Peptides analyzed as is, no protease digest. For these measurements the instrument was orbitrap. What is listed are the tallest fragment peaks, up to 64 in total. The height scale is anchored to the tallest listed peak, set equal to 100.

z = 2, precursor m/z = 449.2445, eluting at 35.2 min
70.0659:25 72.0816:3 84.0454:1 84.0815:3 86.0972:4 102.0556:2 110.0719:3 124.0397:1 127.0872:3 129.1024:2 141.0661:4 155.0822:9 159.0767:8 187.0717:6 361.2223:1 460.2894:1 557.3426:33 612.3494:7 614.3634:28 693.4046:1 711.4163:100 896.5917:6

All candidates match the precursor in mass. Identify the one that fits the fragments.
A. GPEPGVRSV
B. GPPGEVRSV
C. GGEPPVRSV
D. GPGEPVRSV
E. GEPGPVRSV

It is E, GEPGPVRSV.

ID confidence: very strong, 99%
Assignments:
* 361.2223 = y3
* 460.2894 = y4
* 557.3426 = y5
* 614.3634 = y6
* 711.4163 = y7
* 187.0717 = b2
* 693.4046 = y7-H2O
* 159.0767 = a2
* 127.0872 = int. PG-CO
* 155.0822 = int. PG
* 70.0659 = immonium P
* 72.0816 = immonium V
* 84.0454 = immonium E-H2O
* 102.0556 = immonium E